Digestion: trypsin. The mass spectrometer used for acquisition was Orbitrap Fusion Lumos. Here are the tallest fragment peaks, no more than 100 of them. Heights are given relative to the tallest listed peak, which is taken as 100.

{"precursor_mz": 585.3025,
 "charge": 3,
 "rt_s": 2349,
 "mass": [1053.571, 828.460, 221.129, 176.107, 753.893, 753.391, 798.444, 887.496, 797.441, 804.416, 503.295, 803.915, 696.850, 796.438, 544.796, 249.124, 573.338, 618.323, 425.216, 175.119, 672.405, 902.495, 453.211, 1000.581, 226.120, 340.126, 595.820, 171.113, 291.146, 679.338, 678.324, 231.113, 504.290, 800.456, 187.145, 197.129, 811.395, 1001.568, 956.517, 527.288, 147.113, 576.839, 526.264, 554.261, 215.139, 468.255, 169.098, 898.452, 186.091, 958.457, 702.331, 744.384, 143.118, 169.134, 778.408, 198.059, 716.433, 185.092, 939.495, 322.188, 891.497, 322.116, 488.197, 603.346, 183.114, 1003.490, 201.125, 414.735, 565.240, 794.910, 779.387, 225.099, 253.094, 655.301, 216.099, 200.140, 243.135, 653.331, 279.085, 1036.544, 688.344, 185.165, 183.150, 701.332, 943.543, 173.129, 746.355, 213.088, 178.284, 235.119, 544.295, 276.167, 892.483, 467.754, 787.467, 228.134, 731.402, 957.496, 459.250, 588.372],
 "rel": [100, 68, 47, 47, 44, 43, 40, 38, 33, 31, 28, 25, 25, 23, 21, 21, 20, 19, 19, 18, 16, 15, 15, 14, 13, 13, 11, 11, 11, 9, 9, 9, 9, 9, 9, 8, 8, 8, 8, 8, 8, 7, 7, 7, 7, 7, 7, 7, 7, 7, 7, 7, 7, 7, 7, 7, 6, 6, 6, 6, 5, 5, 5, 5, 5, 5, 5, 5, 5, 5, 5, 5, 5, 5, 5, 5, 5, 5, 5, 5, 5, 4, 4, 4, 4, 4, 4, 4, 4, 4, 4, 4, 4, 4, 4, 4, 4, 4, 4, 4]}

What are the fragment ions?
m/z 1053.571: y9
m/z 828.460: y7
m/z 221.129: a2
m/z 753.893: y13++ isotope
m/z 753.391: y13++
m/z 804.416: y14++ isotope
m/z 503.295: y4
m/z 803.915: y14++
m/z 696.850: y12++
m/z 249.124: b2
m/z 618.323: y5
m/z 175.119: y1
m/z 453.211: int(ISDH)
m/z 340.126: int(SDH)
m/z 595.820: y10++
m/z 231.113: b2-H2O
m/z 956.517: y8
m/z 527.288: y9++
m/z 744.384: y13-H2O++
m/z 939.495: y8-NH3
m/z 322.116: int(SDH-H2O)
m/z 414.735: y7++
m/z 794.910: y14-H2O++
m/z 653.331: y11++
m/z 1036.544: y9-NH3
m/z 701.332: b6
m/z 731.402: y6

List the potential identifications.
FTISDHPQPIDSQLR
Assignment confidence: 99%
Close rivals: -

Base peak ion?
m/z 1053.571 is assigned as y9, that is, the last 9 residues (PQPIDSQLR), charge 1+.

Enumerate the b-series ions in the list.
b2 and b6.

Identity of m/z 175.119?
The peak at m/z 175.119 comes from y1, that is, the last residue (R), charge 1+.

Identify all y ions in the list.
y1, y4, y5, y6, y7, y8, y9, y10, y11, y12, y13 and y14.